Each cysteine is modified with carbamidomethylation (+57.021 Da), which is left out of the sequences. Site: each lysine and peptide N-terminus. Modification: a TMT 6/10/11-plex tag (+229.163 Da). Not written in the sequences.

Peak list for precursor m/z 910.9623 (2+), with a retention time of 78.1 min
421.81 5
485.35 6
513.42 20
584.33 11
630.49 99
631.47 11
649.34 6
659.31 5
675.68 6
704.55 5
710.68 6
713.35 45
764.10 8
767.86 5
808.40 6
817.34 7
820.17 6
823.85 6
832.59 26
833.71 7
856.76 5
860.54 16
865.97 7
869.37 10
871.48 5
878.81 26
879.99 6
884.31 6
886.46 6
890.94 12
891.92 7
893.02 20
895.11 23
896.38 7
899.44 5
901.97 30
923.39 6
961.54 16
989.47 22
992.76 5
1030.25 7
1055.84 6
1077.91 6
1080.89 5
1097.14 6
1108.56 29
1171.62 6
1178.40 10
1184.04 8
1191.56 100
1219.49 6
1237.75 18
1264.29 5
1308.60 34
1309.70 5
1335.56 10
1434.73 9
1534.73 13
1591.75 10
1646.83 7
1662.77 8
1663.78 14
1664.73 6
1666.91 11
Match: GPEAEFESDSGVVLR
Estimated probability: 99%
PTMs: only the fixed ones; Formula: C76[13C]4H126N19[15N]O28; Theoretical neutral mass: 1819.9155 Da; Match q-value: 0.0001; Species: Homo sapiens; Measured neutral mass: 1819.910 Da
Peak identities:
mz,ion
630.49,y6
961.54,y9
1108.56,y10
1237.75,y11
1308.60,y12
1534.73,y14
767.86,y14++
513.42,b3
584.33,b4
713.35,b5
860.54,b6
989.47,b7
1191.56,b9
1335.56,b11
1434.73,b12
1646.83,b14
485.35,a3
832.59,y8 or a6
901.97,precursor-H2O++
631.47,y6 isotope
1309.70,y12 isotope

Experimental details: The origin of the sample is Homo sapiens. The digestion used trypsin. Spectra were recorded on Orbitrap Fusion Lumos using CID fragmentation. Fragment m/z values are accurate only to about 0.5.